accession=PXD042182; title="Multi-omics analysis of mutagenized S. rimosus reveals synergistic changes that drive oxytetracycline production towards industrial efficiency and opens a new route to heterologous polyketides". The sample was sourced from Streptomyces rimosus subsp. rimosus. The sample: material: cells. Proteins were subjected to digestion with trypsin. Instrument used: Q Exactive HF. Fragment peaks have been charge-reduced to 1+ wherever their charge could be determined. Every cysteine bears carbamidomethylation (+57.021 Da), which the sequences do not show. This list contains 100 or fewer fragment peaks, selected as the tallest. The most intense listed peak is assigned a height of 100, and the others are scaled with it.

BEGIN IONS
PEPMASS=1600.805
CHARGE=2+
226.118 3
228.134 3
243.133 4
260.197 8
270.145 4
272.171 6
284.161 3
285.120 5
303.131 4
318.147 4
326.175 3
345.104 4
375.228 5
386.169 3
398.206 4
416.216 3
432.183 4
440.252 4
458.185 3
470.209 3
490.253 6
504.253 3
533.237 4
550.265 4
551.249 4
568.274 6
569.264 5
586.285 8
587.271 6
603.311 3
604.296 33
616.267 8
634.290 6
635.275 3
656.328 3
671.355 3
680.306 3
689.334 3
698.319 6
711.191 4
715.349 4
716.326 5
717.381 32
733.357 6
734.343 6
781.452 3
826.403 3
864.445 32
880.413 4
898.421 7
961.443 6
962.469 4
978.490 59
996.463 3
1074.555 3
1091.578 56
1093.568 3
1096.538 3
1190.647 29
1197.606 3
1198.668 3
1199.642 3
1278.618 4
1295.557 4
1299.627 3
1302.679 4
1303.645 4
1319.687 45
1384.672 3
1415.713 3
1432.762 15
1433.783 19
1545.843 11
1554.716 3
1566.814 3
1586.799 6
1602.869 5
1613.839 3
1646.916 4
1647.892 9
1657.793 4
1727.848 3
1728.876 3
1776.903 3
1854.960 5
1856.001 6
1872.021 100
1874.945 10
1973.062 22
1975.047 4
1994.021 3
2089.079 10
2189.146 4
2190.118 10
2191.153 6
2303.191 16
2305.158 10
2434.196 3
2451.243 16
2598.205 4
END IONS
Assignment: VTTNSTFFNTDTPQTIIEVLNFLNDDLK - 0.99
Modified residues: none | Share of listed intensity explained: 65% | Bonds covered: 18 of 27 | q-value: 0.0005 | Observed mass: 3199.595 Da | Order taken from the database: V1-N4, S5-T6, T10-D11, P13-Q14, L23-N24, L27-K28
Labelled peaks: 1872.021 (y16); 978.490 (y8); 1091.578 (y9); 1319.687 (y11); 604.296 (b6); 717.381 (y6); 864.445 (y7); 1190.647 (y10); 1973.062 (y17); 2303.191 (y20); 1432.762 (y12); 1545.843 (y13); 586.285 (b6-H2O); 260.197 (y2); 898.421 (b8); 490.253 (y4); 733.357 (b7-H2O); 734.343 (b7-NH3); 587.271 (b6-NH3); 375.228 (y3); 285.120 (TNS-H2O internal); 880.413 (b8-H2O); 1302.679 (y11-NH3); 345.104 (NDD internal); 243.133 (IE internal); 440.252 (PQTI internal); 2189.146 (y19); 398.206 (b4-H2O); 303.131 (TNS internal); 1646.916 (y14); 226.118 (PQ internal); 416.216 (b4); 1554.716 (b14); 228.134 (LN internal); 284.161 (b3-H2O); 1074.555 (y9-NH3)